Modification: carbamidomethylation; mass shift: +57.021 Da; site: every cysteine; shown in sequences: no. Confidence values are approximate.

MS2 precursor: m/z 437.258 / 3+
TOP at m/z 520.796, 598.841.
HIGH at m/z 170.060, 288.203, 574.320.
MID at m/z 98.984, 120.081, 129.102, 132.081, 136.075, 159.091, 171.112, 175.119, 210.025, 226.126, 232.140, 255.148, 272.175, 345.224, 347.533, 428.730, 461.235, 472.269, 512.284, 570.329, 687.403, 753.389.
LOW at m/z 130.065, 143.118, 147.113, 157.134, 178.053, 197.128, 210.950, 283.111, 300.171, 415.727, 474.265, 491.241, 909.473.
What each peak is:
175.119	y1 +R
288.203	y2 +L
415.727	y6^2
472.269	y7^2 +L
520.796	y8^2 +P
347.533	y8^3
570.329	y9^2 +V
598.841	y10^2 +G
171.112	b2 +LG
512.284	y8-NH3^2
143.118	a2
197.128	int VP
753.389	int PLREQE
Likeliest peptide: LGVPLREQELR, 0.99
Modifications: none
Formula: C57H100N18O17
Bond coverage: 7 of 10
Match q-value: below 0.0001
Neutral mass: 1308.752 Da

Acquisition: Taxon: Pseudomonas aeruginosa PAO1. Cells lysed by sonication; protein precipitated with ammonium acetate in methanol, reduced, alkylated and digested with trypsin; nanoLC-MS/MS on an EASY-nLC 1000 with a Q Exactive Plus, label-free shotgun proteomics. The peptides come from proteins digested with trypsin.